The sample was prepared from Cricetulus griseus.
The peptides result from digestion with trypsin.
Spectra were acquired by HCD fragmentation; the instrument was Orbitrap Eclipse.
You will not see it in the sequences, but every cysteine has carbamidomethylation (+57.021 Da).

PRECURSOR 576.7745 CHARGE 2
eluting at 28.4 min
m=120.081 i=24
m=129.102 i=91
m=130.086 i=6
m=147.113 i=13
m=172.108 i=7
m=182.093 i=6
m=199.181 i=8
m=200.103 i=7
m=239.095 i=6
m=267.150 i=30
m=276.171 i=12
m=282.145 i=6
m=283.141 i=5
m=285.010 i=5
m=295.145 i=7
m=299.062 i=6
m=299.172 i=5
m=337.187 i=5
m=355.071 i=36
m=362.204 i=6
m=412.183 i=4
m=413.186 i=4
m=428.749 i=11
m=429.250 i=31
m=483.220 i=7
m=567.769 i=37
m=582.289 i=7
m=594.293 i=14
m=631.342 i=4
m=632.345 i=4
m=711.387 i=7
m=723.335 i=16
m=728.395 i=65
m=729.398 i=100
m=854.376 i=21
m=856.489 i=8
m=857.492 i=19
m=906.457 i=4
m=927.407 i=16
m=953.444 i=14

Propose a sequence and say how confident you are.
- QAVMETMSQK [0.99]

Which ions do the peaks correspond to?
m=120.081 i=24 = unassigned
m=129.102 i=91 = y1-H2O
m=130.086 i=6 = y1-NH3
m=147.113 i=13 = y1
m=172.108 i=7 = a2
m=182.093 i=6 = b2-H2O
m=199.181 i=8 = unassigned
m=200.103 i=7 = b2
m=239.095 i=6 = unassigned
m=267.150 i=30 = unassigned
m=276.171 i=12 = unassigned
m=282.145 i=6 = b3-NH3
m=283.141 i=5 = unassigned
m=285.010 i=5 = unassigned
m=295.145 i=7 = unassigned
m=299.062 i=6 = unassigned
m=299.172 i=5 = b3
m=337.187 i=5 = unassigned
m=355.071 i=36 = unassigned
m=362.204 i=6 = y3
m=412.183 i=4 = unassigned
m=413.186 i=4 = b4-NH3
m=428.749 i=11 = unassigned
m=429.250 i=31 = unassigned
m=483.220 i=7 = unassigned
m=567.769 i=37 = precursor-H2O 2+
m=582.289 i=7 = unassigned
m=594.293 i=14 = y5
m=631.342 i=4 = unassigned
m=632.345 i=4 = unassigned
m=711.387 i=7 = unassigned
m=723.335 i=16 = y6
m=728.395 i=65 = unassigned
m=729.398 i=100 = unassigned
m=854.376 i=21 = y7
m=856.489 i=8 = unassigned
m=857.492 i=19 = unassigned
m=906.457 i=4 = unassigned
m=927.407 i=16 = unassigned
m=953.444 i=14 = y8